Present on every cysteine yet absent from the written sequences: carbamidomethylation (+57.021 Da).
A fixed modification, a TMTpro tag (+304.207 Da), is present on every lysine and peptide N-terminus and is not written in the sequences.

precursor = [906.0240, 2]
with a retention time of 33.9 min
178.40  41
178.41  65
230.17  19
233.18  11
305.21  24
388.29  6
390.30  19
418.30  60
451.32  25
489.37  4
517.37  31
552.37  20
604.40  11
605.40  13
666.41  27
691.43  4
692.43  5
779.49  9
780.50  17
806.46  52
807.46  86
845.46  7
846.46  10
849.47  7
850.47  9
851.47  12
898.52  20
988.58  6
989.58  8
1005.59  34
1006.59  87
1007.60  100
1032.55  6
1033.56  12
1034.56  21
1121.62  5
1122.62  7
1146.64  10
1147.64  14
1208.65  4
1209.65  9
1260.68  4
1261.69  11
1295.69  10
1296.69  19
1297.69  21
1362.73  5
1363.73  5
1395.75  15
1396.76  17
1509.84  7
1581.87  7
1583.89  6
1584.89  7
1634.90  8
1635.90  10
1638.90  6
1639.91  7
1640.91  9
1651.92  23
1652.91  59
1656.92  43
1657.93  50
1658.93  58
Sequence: LVSSDPEINTK
Confidence: 0.99
Monoisotopic mass: 1810.0333 Da
Explained intensity: 24%
Backbone bonds with an ion: 9 of 10
Source protein: Nuclear migration protein nudC (NUDC, Q9Y266)
Organism: Homo sapiens
Residues the ladder does not order: P6-E7
Labelled peaks:
m/z 451.32: y1
m/z 552.37: y2
m/z 666.41: y3
m/z 779.49: y4
m/z 1005.59: y6
m/z 418.30: b1
m/z 517.37: b2
m/z 604.40: b3
m/z 691.43: b4
m/z 806.46: b5
m/z 1032.55: b7
m/z 390.30: a1
m/z 489.37: a2
m/z 305.21: whole tag

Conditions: The specimen is from Homo sapiens. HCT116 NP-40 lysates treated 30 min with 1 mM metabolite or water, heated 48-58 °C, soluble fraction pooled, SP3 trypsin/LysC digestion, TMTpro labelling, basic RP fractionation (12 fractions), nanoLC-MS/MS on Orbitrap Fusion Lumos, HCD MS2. Proteins were digested with trypsin. Peptides were fragmented with HCD and the spectra were recorded on Orbitrap Fusion Lumos.